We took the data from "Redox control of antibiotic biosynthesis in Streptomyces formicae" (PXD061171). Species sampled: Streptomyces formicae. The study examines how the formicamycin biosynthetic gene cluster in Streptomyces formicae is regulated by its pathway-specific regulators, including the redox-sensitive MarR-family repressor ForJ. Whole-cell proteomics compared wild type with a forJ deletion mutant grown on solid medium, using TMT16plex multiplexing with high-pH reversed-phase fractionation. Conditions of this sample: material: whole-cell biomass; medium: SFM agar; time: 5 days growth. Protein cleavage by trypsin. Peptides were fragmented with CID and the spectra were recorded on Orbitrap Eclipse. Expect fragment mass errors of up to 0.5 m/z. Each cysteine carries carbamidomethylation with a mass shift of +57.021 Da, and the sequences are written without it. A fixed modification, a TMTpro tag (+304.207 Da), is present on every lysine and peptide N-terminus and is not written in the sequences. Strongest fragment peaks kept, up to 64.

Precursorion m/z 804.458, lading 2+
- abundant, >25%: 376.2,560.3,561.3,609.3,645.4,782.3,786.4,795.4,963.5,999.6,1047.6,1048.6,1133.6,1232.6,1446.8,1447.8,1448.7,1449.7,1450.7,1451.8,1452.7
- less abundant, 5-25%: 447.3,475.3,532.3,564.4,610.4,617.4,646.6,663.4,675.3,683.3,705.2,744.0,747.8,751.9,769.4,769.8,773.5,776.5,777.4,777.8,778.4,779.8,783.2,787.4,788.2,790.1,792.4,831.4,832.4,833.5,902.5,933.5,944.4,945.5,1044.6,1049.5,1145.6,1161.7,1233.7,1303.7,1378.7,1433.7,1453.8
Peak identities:
- y5+, 609.3
- y9+, 963.5
- y11+ +GL, 1133.6
- y12+ +V, 1232.6
- b1+ +A, 376.2
- b2+ +V, 475.3
- b3+ +G, 532.3
- b4+ +L, 645.4
- b8+, 999.6
- b12+, 1433.7
- y9-H2O+, 945.5
- b11-NH3+, 1303.7
- a2+, 447.3
- a4+, 617.4
- y5+ M+1, 610.4
- b4+ M+1, 646.6
- y12+ M+1, 1233.7
Top hit: AVGLPAADGYTLR
Confidence: near certain
Modified residues: only the fixed ones | Chemical formula: C66[13C]7H119N17[15N]2O21 | Cleavages seen: 6 of 12 | Protein match: Alpha-galactosidase (KY5_0888, A0A291Q335) | Location: 386-398 | Order not shown by the fragments: P5-D8, G9-L12